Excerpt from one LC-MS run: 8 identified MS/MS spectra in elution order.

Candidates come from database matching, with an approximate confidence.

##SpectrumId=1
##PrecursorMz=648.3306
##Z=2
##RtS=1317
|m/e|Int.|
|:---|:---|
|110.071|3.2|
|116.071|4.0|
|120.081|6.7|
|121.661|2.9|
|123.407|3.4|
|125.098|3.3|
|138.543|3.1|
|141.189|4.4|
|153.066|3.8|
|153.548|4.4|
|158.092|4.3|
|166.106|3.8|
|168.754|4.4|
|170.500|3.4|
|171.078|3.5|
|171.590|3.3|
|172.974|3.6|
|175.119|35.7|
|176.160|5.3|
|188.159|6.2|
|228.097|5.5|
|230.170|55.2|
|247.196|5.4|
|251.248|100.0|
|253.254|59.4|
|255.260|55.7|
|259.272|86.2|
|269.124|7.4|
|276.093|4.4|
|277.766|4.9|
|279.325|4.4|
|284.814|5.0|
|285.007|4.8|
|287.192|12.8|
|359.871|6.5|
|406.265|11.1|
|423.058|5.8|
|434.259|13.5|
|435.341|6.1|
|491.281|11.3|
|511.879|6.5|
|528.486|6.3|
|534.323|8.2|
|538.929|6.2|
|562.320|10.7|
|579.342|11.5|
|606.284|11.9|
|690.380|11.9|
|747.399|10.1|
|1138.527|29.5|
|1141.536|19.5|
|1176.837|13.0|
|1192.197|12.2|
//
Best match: (+229.16)-GFGAQGGSTER - 99%
Modified residues: a TMT 6/10/11-plex tag on the N-terminus
Error: -0.2 ppm
Bond coverage: 7 of 10
Neutral mass: 1294.647 Da
Peak annotations: immonium F (120.081) | y1-NH3+ (158.092) | y1+ (175.119) | whole tag (230.170) | b1+ (287.192) | a2+ (406.265) | b2+ (434.259) | b3+ (491.281) | a4+ (534.323) | b4+ (562.320) | y6+ (606.284) | b5+ (690.380) | b6+ (747.399)

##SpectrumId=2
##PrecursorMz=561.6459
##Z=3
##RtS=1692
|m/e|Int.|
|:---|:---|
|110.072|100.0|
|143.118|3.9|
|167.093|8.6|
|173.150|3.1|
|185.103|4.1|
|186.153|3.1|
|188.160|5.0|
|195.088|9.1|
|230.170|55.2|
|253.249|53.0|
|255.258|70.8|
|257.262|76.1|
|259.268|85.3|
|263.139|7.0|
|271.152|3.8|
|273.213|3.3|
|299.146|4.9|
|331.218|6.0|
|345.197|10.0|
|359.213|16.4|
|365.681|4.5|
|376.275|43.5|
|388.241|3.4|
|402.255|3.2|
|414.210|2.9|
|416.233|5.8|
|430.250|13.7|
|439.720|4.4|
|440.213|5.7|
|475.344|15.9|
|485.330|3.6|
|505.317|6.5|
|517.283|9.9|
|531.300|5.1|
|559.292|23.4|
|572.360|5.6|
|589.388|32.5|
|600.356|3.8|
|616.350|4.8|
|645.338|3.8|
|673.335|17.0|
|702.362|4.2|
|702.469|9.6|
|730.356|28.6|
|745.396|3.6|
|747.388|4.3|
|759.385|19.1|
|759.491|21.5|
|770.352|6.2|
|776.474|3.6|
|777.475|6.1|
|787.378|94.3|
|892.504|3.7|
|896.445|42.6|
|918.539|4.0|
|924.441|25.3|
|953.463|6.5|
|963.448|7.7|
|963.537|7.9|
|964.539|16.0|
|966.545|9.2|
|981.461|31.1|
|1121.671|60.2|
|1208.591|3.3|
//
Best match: (+229.16)-EAENGGHGINVK(+229.16) - 99%
Modified residues: a TMT 6/10/11-plex tag on the N-terminus and a TMT 6/10/11-plex tag on K12
Error: +0.3 ppm
Bond coverage: 11 of 11
Neutral mass: 1681.916 Da
Peak annotations: immonium H (110.072) | int GH-CO (167.093) | int GH (195.088) | whole tag (230.170) | a1+ (331.218) | b1+ (359.213) | y1+ (376.275) | a2+ (402.255) | b2+ (430.250) | y2+ (475.344) | a3+ (531.300) | b3+ (559.292) | y3-NH3+ (572.360) | y3+ (589.388) | a4+ (645.338) | b4+ (673.335) | a5+ (702.362) | y4+ (702.469) | b5+ (730.356) | a6+ (759.385) | y5+ (759.491) | b6-NH3+ (770.352) | b6+ (787.378) | a7+ (896.445) | b7+ (924.441) | a8+ (953.463) | b8-H2O+ (963.448) | b8+ (981.461) | b10+ (1208.591)

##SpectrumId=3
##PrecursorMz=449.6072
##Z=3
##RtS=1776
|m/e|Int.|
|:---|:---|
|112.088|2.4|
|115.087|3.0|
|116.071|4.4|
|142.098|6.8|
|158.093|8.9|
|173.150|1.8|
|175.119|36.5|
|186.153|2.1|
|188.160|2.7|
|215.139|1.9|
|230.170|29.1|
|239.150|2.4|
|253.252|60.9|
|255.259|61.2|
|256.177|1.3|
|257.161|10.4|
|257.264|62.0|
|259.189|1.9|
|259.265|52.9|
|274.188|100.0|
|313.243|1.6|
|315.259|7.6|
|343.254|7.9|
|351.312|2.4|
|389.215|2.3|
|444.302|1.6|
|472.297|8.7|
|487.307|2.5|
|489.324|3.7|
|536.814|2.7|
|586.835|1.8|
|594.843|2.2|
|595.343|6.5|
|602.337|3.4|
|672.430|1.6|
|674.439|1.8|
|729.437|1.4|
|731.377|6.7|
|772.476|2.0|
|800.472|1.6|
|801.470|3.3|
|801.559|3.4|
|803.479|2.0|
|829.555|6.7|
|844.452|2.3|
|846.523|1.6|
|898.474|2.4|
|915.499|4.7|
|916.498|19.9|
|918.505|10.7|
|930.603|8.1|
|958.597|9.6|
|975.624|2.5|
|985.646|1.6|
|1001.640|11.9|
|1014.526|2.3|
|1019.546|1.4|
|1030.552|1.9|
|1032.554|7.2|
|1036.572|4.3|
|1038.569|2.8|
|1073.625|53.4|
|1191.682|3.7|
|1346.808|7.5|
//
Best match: (+229.16)-IEK(+229.16)EDVR - 99%
Modified residues: a TMT 6/10/11-plex tag on the N-terminus and a TMT 6/10/11-plex tag on K3
Error: +2.0 ppm
Bond coverage: 6 of 6
Neutral mass: 1345.800 Da
Peak annotations: immonium R-NH3 (112.088) | y1-NH3+ (158.093) | y1+ (175.119) | whole tag (230.170) | y2-H2O+ (256.177) | y2-NH3+ (257.161) | y2+ (274.188) | a1+ (315.259) | b1+ (343.254) | y3+ (389.215) | a2+ (444.302) | b2+ (472.297) | int K(+229.16)ED (602.337) | int EK(+229.16)ED (731.377) | a3+ (801.559) | b3+ (829.555) | a4+ (930.603) | b4+ (958.597) | b5+ (1073.625) | p+ (1346.808)

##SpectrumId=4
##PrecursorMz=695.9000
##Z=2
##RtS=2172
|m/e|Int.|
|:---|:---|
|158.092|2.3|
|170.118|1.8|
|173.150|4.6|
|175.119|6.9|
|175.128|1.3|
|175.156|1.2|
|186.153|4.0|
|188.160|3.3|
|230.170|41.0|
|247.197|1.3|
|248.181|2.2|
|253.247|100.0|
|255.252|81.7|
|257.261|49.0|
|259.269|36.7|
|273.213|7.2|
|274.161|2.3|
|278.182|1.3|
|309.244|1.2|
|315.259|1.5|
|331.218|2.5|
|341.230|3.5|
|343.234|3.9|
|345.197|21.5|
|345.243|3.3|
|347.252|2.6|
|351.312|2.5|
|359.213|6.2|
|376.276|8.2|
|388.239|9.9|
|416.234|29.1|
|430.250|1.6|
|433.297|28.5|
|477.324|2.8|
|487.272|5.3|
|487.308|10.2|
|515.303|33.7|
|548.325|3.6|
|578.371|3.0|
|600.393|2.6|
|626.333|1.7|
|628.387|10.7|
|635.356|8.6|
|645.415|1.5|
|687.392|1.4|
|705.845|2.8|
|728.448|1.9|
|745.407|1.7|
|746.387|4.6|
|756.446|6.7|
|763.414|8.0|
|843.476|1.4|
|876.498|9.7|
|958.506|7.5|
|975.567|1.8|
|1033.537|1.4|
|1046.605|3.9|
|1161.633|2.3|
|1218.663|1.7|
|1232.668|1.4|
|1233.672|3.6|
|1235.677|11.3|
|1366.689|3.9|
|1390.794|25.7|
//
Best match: (+229.16)-DAVIQSDGK(+229.16) - 99%
Modified residues: a TMT 6/10/11-plex tag on the N-terminus and a TMT 6/10/11-plex tag on K9
Error: -1.1 ppm
Bond coverage: 8 of 8
Neutral mass: 1389.785 Da
Peak annotations: whole tag (230.170) | b1+ (345.197) | y1+ (376.276) | a2+ (388.239) | b2+ (416.234) | y2+ (433.297) | a3+ (487.308) | b3+ (515.303) | y3+ (548.325) | a4+ (600.393) | b4+ (628.387) | y4+ (635.356) | p-NH3++ (687.392) | a5+ (728.448) | y5-H2O+ (745.407) | y5-NH3+ (746.387) | b5+ (756.446) | y5+ (763.414) | b6+ (843.476) | y6+ (876.498) | b7+ (958.506) | y7+ (975.567) | y8+ (1046.605) | p+ (1390.794)

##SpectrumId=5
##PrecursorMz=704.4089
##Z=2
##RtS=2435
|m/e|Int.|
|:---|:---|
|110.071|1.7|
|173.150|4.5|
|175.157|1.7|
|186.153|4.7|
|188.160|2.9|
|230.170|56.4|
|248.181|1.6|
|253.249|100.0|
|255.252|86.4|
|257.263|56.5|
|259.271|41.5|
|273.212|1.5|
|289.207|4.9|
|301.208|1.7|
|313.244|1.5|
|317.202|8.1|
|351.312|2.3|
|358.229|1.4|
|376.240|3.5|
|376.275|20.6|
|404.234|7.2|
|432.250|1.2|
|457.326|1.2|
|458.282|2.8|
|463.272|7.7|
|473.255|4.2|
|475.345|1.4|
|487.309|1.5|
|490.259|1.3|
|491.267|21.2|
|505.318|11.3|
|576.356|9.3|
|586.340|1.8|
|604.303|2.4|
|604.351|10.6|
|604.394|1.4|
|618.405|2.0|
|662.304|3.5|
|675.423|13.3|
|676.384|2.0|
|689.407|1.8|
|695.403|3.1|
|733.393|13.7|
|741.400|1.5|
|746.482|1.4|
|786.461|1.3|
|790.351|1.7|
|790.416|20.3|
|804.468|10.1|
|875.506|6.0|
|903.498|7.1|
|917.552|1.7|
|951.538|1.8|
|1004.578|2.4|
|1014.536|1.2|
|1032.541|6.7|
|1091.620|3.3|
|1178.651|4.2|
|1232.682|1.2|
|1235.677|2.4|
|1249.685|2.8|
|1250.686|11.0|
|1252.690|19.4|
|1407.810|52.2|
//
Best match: (+229.16)-SSSIEGIEK(+229.16) - 99%
Modified residues: a TMT 6/10/11-plex tag on the N-terminus and a TMT 6/10/11-plex tag on K9
Error: +0.7 ppm
Bond coverage: 8 of 8
Neutral mass: 1406.803 Da
Peak annotations: whole tag (230.170) | a1+ (289.207) | b1+ (317.202) | a2+ (376.240) | y1+ (376.275) | b2+ (404.234) | a3+ (463.272) | b3-H2O+ (473.255) | y2-H2O+ (487.309) | b3+ (491.267) | y2+ (505.318) | a4+ (576.356) | b4-H2O+ (586.340) | b4+ (604.351) | y3+ (618.405) | y4+ (675.423) | p-H2O++ (695.403) | b5+ (733.393) | y5-H2O+ (786.461) | b6+ (790.416) | y5+ (804.468) | a7+ (875.506) | b7+ (903.498) | y6+ (917.552) | y7+ (1004.578) | b8-H2O+ (1014.536) | b8+ (1032.541) | y8+ (1091.620) | p+ (1407.810)

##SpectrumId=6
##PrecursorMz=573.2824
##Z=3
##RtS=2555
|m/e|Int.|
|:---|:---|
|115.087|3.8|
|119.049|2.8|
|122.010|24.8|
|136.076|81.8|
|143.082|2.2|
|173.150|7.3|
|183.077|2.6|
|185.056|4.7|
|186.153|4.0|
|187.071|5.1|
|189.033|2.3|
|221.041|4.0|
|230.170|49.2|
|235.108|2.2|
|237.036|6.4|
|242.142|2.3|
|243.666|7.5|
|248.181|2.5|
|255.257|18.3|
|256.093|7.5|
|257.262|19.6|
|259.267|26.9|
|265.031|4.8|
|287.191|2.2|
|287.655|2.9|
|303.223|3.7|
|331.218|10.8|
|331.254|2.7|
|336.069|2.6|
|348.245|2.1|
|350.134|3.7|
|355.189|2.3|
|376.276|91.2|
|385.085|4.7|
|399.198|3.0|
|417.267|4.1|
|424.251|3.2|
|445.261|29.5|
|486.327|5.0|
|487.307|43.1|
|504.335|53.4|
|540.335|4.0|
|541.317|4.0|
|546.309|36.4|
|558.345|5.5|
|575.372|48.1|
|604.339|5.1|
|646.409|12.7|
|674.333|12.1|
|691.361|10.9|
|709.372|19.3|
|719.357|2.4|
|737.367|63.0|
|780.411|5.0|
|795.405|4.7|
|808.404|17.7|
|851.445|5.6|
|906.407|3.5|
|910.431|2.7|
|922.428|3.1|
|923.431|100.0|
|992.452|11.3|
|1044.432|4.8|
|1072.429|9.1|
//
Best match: [+229.1629]-TNEYADC[+45.9877]AAQK[+229.1629] - 90%
Neutral mass: 1716.825 Da
Peak annotations: int AA-CO (115.087) | immonium Y (136.076) | int AA (143.082) | int AD (187.071) | int C[+45.9877]A (221.041) | whole tag (230.170) | int YA (235.108) | int DC[+45.9877]-CO (237.036) | int DC[+45.9877] (265.031) | a1+ (303.223) | b1+ (331.218) | int ADC[+45.9877] (336.069) | int YAD (350.134) | y1+ (376.276) | a2+ (417.267) | b2+ (445.261) | y2-H2O+ (486.327) | y2-NH3+ (487.307) | y2+ (504.335) | a3+ (546.309) | y3-NH3+ (558.345) | y3+ (575.372) | y4+ (646.409) | a4+ (709.372) | b4-H2O+ (719.357) | b4+ (737.367) | a5+ (780.411) | y5+ (795.405) | b5+ (808.404) | b6-NH3+ (906.407) | y6+ (910.431) | b6+ (923.431) | a7+ (1044.432) | b7+ (1072.429)

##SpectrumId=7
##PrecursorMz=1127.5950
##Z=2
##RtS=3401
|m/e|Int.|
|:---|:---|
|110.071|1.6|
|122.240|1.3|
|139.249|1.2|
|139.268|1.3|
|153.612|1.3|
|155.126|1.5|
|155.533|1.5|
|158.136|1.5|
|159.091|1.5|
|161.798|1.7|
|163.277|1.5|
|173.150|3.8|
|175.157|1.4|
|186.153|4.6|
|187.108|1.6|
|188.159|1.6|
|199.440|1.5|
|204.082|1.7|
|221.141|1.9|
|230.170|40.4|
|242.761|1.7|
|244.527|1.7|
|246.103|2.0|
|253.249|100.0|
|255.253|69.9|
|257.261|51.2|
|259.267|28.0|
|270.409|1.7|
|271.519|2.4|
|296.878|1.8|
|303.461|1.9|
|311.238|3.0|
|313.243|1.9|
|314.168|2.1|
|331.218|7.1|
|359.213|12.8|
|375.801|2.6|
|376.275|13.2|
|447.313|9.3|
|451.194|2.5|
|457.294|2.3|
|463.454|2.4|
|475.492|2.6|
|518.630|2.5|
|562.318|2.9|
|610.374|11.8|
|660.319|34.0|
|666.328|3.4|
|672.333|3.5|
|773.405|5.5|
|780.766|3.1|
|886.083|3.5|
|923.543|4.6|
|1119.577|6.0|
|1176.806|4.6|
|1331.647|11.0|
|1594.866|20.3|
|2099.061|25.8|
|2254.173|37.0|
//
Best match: (+229.16)-EWDITGREDAIEYAK(+229.16) - 99%
Modified residues: a TMT 6/10/11-plex tag on the N-terminus and a TMT 6/10/11-plex tag on K15
Error: +3.2 ppm
Bond coverage: 7 of 14
Neutral mass: 2253.175 Da
Peak annotations: immonium W (159.091) | whole tag (230.170) | a1+ (331.218) | b1+ (359.213) | y1+ (376.275) | y2+ (447.313) | y3+ (610.374) | b3+ (660.319) | b9++ (666.328) | b4+ (773.405) | y6+ (923.543) | b9+ (1331.647) | y12+ (1594.866) | p+ (2254.173)

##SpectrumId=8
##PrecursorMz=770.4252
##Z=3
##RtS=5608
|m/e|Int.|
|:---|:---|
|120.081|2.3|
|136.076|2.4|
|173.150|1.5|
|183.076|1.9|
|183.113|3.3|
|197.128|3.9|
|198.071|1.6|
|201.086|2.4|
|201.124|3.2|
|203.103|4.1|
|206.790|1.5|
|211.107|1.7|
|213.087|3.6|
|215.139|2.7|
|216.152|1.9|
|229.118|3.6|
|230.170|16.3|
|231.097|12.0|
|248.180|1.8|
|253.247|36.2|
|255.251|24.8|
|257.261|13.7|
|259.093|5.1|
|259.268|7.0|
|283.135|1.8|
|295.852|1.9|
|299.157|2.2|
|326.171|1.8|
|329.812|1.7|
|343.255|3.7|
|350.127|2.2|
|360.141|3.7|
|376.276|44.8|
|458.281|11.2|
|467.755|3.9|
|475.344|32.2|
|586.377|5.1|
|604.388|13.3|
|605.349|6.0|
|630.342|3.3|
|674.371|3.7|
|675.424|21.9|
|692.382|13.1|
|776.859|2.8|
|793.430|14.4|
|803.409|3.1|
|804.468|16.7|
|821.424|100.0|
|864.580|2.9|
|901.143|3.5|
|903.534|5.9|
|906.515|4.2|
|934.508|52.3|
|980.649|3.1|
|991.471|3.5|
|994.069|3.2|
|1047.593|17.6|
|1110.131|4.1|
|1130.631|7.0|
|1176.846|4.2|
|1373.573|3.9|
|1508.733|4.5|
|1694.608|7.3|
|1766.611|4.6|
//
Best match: (+229.16)-LDFSEILTEEVEAEVK(+229.16) - 99%
Modified residues: a TMT 6/10/11-plex tag on the N-terminus and a TMT 6/10/11-plex tag on K16
Error: +3.6 ppm
Bond coverage: 13 of 15
Neutral mass: 2308.254 Da
Peak annotations: immonium F (120.081) | int EA-H2O (183.076) | int LT-H2O (197.128) | int EA (201.086) | int EV-CO (201.124) | int TE-CO (203.103) | int EV-H2O (211.107) | int TE-H2O (213.087) | int LT (215.139) | int EV (229.118) | whole tag (230.170) | int TE (231.097) | int EE (259.093) | b1+ (343.255) | int TEE (360.141) | y1+ (376.276) | b2+ (458.281) | y2+ (475.344) | y3-H2O+ (586.377) | y3+ (604.388) | b3+ (605.349) | b4-H2O+ (674.371) | y4+ (675.424) | b4+ (692.382) | a5+ (793.430) | b5-H2O+ (803.409) | y5+ (804.468) | b5+ (821.424) | y6+ (903.534) | a6+ (906.515) | b6+ (934.508) | b7+ (1047.593) | b8-H2O+ (1130.631)

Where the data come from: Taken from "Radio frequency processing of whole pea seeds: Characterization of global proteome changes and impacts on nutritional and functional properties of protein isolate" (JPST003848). The sample derives from Lathyrus oleraceus subsp. oleraceus. Sample details: material: seed protein isolate. Proteins were proteolysed with trypsin. Instrument of acquisition: Q Exactive.